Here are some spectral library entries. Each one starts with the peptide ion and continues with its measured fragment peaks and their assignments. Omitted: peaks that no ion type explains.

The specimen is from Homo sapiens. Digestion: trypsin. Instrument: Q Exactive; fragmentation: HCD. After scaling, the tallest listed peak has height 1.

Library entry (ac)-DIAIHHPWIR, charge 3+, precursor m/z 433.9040
130.051 (0.06) <a1> | 158.093 (0.06) <y1-NH3> | 159.092 (0.18) <imm. W> | 175.119 (0.44) <y1> | 247.129 (0.08) <internal-HH-CO> | 251.150 (0.13) <internal-IH> | 271.130 (0.12) <b2> | 275.125 (0.18) <internal-HH> | 284.139 (0.09) <internal-PW> | 286.174 (0.12) <y4++> |
288.203 (0.13) <y2> | 322.188 (0.27) <internal-AIH> | 342.168 (0.06) <b3> | 354.701 (0.11) <y5++> | 423.231 (0.23) <y6++> | 474.283 (0.14) <y3> | 515.292 (0.17) <y8++> | 554.314 (0.09) <y4-NH3> | 571.336 (1.00) <y4> | 708.394 (0.45) <y5> |
845.452 (0.11) <y6>
Chance of being right: 99%